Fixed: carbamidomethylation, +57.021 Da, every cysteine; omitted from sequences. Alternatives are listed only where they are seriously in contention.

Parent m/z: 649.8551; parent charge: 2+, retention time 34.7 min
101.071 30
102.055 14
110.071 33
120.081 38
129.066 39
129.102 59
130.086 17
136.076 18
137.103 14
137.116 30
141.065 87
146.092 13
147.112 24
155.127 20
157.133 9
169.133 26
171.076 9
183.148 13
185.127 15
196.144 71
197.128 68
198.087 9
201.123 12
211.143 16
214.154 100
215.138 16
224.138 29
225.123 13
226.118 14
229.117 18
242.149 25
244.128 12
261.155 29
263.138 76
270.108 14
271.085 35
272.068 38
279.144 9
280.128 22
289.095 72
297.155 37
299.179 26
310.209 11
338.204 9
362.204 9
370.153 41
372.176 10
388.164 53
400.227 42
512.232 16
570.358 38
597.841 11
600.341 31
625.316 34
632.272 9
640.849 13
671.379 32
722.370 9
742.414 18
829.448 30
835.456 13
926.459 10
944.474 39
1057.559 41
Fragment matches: y1+ +K(+8) at 155.127, y3+ +GS at 299.179, y4+ +T at 400.227, y6+ +SL at 600.341, y7+ +A at 671.379, y8+ +A at 742.414, y9+ +S at 829.448, y10+ +D at 944.474, b2+ +QI at 242.149, b11+ at 1057.559, y1-H2O+ at 137.116, y10-H2O+ at 926.459, b2-H2O+ at 224.138, b2-NH3+ at 225.123, b3-NH3+ at 338.204, a1+ at 101.071, a2+ at 214.154, p-H2O++ at 640.849
Candidates:
  QILDSAASLTGSK(+8), 0.99
Mods: a heavy SILAC label on K13
Elemental formula: C48[13C]6H95N13[15N]2O21
Precursor error: -1.0 ppm
Intensity explained: 30%
Cleavages seen: 10 of 12
Observed mass: 1297.696 Da
Residues whose order the peaks leave open: Q1-I2, S8-L9

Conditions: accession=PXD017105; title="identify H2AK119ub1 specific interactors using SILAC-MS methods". Sample from Homo sapiens. Conditions of this sample: strain: HEK293T; material: nuclear extract pull-down; extract: mononucleosome pull-down, in-gel digest; bait: H2AK119ub1 mononucleosome and unmodified H2A mononucleosome mixed. enzyme=trypsin. The fragmentation method was HCD, and the measurements were made on Q Exactive.